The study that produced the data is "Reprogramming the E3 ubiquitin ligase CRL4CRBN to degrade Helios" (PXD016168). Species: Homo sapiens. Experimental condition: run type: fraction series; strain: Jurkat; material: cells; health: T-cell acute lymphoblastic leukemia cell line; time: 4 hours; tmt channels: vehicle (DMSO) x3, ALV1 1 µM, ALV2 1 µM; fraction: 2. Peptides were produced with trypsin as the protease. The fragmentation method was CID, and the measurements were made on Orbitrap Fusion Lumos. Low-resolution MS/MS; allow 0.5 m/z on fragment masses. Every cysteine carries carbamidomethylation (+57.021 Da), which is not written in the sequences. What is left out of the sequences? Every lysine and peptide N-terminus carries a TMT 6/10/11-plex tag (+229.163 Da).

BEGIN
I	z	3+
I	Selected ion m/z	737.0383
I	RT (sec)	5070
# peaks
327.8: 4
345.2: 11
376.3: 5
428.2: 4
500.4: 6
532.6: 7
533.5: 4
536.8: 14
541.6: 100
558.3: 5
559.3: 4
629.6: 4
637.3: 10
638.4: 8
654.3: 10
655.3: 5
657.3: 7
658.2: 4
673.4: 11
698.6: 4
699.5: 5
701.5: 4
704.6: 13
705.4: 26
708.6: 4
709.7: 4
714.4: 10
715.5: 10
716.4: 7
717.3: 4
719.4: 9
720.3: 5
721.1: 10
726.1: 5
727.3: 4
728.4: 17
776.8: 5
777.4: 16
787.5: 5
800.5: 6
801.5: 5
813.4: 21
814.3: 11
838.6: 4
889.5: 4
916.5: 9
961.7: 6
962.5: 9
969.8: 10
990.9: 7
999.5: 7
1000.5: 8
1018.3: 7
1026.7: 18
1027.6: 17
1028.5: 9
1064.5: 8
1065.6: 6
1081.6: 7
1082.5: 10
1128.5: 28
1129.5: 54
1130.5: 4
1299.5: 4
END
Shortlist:
1. GPGSEGVWEPGSWPERPR (99%)
Modified residues: only the fixed ones
Mass error: +0.7 ppm
Matched intensity: 39%
Backbone bonds with an ion: 9 of 17
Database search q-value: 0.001
Taxon: Homo sapiens
Ions assigned: y5^2 at 327.8, y3 at 428.2, y9^2 at 541.6, y5-NH3 at 637.3, y5 at 654.3, y5 iso1 at 655.3, b5 at 657.3, b6 at 714.4, y13^2 at 776.8, b7 at 813.4, b7 iso1 at 814.3, b16^2 at 969.8, b8 at 999.5, b17^2 at 1018.3, y9-NH3 at 1064.5, y9-NH3 iso1 at 1065.6, y9 at 1081.6, b9 at 1128.5